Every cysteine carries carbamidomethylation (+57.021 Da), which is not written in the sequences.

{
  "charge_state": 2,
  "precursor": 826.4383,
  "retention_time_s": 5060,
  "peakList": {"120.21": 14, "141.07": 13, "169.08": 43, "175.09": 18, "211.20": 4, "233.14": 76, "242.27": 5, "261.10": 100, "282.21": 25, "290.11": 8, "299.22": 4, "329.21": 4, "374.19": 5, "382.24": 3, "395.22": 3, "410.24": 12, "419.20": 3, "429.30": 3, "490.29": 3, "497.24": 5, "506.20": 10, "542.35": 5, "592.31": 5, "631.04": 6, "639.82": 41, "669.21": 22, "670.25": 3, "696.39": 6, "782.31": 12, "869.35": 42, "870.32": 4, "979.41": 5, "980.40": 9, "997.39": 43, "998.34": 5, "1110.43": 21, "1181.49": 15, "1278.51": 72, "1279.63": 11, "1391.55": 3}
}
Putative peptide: LFIPAIQSIYSEDR - firm, 99%
Intensity explained: 80% | Bonds covered: 12 of 13 | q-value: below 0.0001 | Source protein: Putative tail sheath protein (SPN3US_0256, G5DEZ9) | Location: 566-579 | Species: Salmonella phage | Neutral mass: 1650.862 Da
Fragment matches:
175.09,y1
290.11,y2
419.20,y3
506.20,y4
669.21,y5
782.31,y6
869.35,y7
997.39,y8
1110.43,y9
1181.49,y10
1278.51,y11
639.82,y11++
1391.55,y12
696.39,y12++
261.10,b2
374.19,b3
542.35,b5
979.41,y8-H2O
980.40,y8-NH3
490.29,y8-H2O++
233.14,a2
120.21,immonium F
670.25,y5 iso1
998.34,y8 iso1
1279.63,y11 iso1

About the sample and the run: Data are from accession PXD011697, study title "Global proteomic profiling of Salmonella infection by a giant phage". The sample comes from Salmonella phage SPN3US. The study asks whether mass spectrometry can characterise the proteome of the giant Salmonella phage SPN3US during liquid infection of Salmonella Typhimurium. Cultures were infected with phage or mock-infected with buffer and sampled at several time points after infection. Whole-cell proteins were separated by SDS-PAGE and each lane was cut into slices for LC-MS/MS. Experimental condition: material: cells; medium: M9CA medium with glucose. Digestion: trypsin. MS instrument: Orbitrap Fusion Lumos. Fragment m/z values are accurate only to about 0.5.